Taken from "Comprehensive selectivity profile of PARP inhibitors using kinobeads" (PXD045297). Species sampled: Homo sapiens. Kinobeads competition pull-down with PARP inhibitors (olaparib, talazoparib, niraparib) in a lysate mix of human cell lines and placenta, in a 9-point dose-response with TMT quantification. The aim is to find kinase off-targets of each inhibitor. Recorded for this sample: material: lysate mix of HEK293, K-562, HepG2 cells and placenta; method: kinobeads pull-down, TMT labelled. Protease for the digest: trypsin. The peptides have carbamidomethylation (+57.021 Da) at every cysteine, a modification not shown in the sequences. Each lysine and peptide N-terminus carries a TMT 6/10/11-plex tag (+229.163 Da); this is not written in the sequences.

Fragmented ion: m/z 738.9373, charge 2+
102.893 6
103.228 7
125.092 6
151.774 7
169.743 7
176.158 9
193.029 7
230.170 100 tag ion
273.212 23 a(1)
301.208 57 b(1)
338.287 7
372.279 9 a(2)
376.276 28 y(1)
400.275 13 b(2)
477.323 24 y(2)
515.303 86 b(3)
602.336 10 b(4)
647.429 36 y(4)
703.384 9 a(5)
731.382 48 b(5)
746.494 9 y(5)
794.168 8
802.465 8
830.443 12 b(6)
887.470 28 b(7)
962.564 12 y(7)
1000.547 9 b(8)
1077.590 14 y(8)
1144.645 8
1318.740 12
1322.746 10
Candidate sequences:
#1 AVDSEVGLTK (99%)
PTMs: only the fixed ones
Elemental formula: C59[13C]8H115N13[15N]2O21
Theoretical neutral mass: 1475.8601 Da
Matched intensity: 84%
Protein: STE20-like serine/threonine-protein kinase (SLK, Q9H2G2)
Taxon: Homo sapiens
Measured neutral mass: 1475.860 Da
Residues the ladder does not order: none